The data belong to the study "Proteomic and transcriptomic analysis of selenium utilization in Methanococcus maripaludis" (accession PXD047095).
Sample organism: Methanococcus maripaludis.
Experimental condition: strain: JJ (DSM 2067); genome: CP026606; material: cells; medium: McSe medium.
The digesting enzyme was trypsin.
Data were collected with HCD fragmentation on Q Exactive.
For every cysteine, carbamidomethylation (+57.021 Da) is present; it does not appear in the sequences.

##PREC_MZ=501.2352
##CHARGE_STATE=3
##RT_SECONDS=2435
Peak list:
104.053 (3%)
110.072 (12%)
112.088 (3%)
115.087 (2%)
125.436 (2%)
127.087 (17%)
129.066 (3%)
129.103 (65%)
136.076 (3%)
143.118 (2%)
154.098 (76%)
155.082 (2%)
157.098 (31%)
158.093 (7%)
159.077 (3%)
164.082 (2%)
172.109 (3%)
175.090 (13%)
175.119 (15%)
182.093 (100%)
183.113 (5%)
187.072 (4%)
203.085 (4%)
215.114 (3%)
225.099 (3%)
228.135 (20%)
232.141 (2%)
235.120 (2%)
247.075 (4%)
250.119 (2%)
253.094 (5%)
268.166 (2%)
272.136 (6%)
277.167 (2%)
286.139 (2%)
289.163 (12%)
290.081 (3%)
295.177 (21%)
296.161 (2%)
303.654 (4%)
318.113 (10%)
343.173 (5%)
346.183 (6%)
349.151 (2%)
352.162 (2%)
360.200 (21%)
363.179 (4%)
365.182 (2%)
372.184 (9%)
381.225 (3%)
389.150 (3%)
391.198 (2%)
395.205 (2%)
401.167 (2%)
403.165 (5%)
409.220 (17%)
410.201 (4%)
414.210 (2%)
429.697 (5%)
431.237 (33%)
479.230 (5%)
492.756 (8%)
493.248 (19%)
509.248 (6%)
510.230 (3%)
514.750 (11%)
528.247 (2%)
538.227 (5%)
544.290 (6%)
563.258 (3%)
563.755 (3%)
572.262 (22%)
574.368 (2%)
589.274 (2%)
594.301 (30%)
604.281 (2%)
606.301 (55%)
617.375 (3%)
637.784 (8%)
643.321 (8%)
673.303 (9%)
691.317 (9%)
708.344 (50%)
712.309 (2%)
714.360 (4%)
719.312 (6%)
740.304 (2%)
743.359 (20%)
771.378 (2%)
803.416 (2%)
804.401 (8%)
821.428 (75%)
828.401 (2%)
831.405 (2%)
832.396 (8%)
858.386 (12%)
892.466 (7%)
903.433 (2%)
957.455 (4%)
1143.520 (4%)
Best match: GVAMN[+0.9840]AVDHPYGGGR
Est. probability: 99%
Theoretical neutral mass: 1500.6780 Da | Precursor error: +3.9 ppm | Share of listed intensity explained: 37% | Bonds covered: 13 of 14 | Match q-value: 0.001 | Protein match: Large ribosomal subunit protein uL2 (rpl2, Q6LX08) | Protein's organism: Methanococcus maripaludis | Neutral mass: 1500.684 Da | Residues whose order the peaks leave open: G1-V2
What each peak is: {"175.119": "y1", "232.141": "y2", "289.163": "y3", "346.183": "y4", "509.248": "y5", "606.301": "y6", "303.654": "y6++", "743.359": "y7", "372.184": "y7++", "858.386": "y8", "429.697": "y8++", "957.455": "y9", "479.230": "y9++", "514.750": "y10++", "1143.520": "y11", "572.262": "y11++", "637.784": "y12++", "673.303": "y13++", "157.098": "b2", "228.135": "b3", "158.093": "y1-NH3", "215.114": "y2-NH3", "272.136": "y3-NH3", "589.274": "y6-NH3", "563.258": "y11-H2O++", "563.755": "y11-NH3++", "129.103": "a2", "286.139": "N[+0.9840]AV internal", "318.113": "AMN[+0.9840] internal", "352.162": "VDH internal", "389.150": "AMN[+0.9840]A internal", "401.167": "N[+0.9840]AVD internal", "104.053": "M immonium", "110.072": "H immonium", "112.088": "R-NH3 immonium", "136.076": "Y immonium"}